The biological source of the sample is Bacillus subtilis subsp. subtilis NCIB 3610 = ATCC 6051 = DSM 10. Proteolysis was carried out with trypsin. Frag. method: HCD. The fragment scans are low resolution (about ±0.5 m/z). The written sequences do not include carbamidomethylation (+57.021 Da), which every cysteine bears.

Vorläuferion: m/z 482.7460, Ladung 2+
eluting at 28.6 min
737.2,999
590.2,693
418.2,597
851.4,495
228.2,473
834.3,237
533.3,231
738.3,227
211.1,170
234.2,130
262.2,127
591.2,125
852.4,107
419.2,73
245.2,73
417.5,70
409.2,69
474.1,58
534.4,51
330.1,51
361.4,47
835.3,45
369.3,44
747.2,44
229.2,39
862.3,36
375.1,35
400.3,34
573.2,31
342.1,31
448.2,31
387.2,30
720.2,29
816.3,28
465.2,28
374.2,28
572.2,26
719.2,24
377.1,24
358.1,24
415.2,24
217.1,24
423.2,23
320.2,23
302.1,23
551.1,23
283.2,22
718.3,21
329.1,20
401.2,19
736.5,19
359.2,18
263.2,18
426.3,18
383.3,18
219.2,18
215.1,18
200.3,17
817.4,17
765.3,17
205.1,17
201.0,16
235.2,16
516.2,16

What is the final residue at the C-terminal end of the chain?
Arginine (R).

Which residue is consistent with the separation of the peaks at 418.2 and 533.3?
Gap 115.1: aspartate (D), residue mass 115.0.

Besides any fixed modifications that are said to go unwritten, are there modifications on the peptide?
None to report.

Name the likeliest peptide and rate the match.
{"INFGDGVSR": 0.99}

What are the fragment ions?
737.2 [y7], 590.2 [y6], 418.2 [y4], 851.4 [y8], 228.2 [b2], 834.3 [y8-NH3], 533.3 [y5], 738.3 [y7 isotope], 211.1 [b2-NH3], 262.2 [y2], 591.2 [y6 isotope], 852.4 [y8 isotope], 419.2 [y4 isotope], 245.2 [y2-NH3], 534.4 [y5 isotope], 361.4 [y3], 835.3 [y8-NH3 isotope], 375.1 [b3], 400.3 [y4-H2O], 573.2 [y6-NH3], 720.2 [y7-NH3], 572.2 [y6-H2O], 719.2 [y7-H2O], 358.1 [b3-NH3], 415.2 [b4-NH3]

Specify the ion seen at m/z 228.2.
Assignment for m/z 228.2: b2, i.e. the first 2 residues (IN), charge 1+.